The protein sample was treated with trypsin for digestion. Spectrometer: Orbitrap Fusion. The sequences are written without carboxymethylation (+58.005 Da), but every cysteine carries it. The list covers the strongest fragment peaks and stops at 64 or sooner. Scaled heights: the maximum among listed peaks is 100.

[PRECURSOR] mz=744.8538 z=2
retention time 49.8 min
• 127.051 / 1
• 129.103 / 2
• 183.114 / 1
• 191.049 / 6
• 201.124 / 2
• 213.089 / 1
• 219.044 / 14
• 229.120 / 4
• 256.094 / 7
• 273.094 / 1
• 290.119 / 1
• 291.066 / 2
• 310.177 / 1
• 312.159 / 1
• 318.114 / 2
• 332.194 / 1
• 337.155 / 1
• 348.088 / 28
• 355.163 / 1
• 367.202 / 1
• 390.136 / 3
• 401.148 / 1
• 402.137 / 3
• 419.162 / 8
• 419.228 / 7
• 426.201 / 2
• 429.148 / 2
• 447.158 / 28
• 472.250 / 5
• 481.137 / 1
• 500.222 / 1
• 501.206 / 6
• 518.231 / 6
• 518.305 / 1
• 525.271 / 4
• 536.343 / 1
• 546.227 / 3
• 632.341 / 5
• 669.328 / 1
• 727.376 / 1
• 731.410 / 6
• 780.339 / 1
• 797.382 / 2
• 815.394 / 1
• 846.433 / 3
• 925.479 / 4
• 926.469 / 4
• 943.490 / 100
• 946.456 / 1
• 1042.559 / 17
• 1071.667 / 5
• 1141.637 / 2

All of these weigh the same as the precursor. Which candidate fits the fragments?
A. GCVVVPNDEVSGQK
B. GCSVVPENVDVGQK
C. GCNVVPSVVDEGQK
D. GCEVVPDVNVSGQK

D - GCEVVPDVNVSGQK.

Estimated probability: 99%
Fragment assignments: y1-H2O (129.10) | a2 (191.05) | internal EV-CO (201.12) | internal PD (213.09) | b2 (219.04) | internal EV (229.12) | internal CE (291.07) | internal VPD (312.16) | y3 (332.19) | b3 (348.09) | internal CEV (390.14) | a4 (419.16) | y4 (419.23) | internal PDVN (426.20) | b4-H2O (429.15) | b4 (447.16) | y9++ (472.25) | a5 (518.23) | internal PDVNV (525.27) | b5 (546.23) | y6 (632.34) | y7 (731.41) | y8 (846.43) | y9-H2O (925.48) | y9-NH3 (926.47) | y9 (943.49) | y10 (1042.56) | y11 (1141.64)